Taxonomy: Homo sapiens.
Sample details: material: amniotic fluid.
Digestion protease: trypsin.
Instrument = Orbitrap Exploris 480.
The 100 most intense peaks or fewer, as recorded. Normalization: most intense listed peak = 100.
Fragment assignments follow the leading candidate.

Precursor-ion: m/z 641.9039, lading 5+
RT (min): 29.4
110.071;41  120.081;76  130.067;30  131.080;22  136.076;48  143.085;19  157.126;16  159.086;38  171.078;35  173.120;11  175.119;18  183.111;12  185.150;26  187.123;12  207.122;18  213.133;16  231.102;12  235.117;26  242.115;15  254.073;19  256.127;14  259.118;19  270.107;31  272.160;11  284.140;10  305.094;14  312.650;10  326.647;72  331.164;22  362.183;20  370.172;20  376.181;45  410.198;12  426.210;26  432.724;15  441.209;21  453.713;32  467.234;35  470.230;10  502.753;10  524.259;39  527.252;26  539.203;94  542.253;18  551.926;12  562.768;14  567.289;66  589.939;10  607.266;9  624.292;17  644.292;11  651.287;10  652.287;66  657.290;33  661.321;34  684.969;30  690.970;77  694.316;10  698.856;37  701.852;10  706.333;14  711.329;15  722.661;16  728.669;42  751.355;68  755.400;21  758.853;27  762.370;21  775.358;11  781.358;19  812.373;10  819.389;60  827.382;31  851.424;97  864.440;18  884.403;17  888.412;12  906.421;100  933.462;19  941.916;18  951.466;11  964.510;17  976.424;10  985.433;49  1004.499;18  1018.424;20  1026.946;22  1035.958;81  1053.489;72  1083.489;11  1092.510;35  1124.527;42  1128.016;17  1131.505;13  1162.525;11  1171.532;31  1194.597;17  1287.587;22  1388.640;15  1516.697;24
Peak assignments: y(1) +R (175.119); y(3) +YW (524.259); y(4) +H (661.321); y(4) 2+ (331.164); y(5) +T (762.370); y(6) +G (819.389); y(6) 2+ (410.198); y(7) +S (906.421); y(7) 2+ (453.713); y(8) +F (1053.489); y(8) 2+ (527.252); y(9) +A (1124.527); y(9) 2+ (562.768); y(10) +Y (1287.587); y(11) +T (1388.640); y(13) +GA (1516.697); y(13) 2+ (758.853); y(14) 2+ +H (827.382); y(14) 3+ (551.926); y(15) 2+ +N (884.403); y(15) 3+ (589.939); y(16) 2+ +D (941.916); y(17) 2+ +S (985.433); y(17) 3+ (657.290); y(18) 2+ +T (1035.958); y(18) 3+ (690.970); y(19) 3+ +L (728.669); y(20) 2+ +A (1128.016); y(21) 2+ +S (1171.532); y(21) 3+ (781.358); b(2) +[+57.0215]-C[+57.0215]S (305.094); b(4) +PH (539.203); b(4) 2+ (270.107); b(5) +L (652.287); b(5) 2+ (326.647); b(6) +V (751.355); b(6) 2+ (376.181); b(7) +L (864.440); b(7) 2+ (432.724); b(8) +S (951.466); y(7)-H2O (888.412); y(17)-H2O 2+ (976.424); y(18)-H2O 2+ (1026.946); y(19)-H2O 2+ (1083.489); y(21)-H2O 2+ (1162.525); b(8)-H2O (933.462); b(8)-H2O 2+ (467.234); b(9)-H2O (1004.499); b(9)-H2O 2+ (502.753); a(5) (624.292); internal-PH (235.117); internal-LSA (272.160); H immonium (110.071); F immonium (120.081); Y immonium (136.076)
Proposed sequence: [+57.0215]-C[+57.0215]SPHLVLSALTSDNHGATYAFSGTHYWR, 50% or C[+57.0215]SPH[+57.0215]LVLSALTSDNHGATYAFSGTHYWR, 20%
Measured neutral mass: 3204.483 Da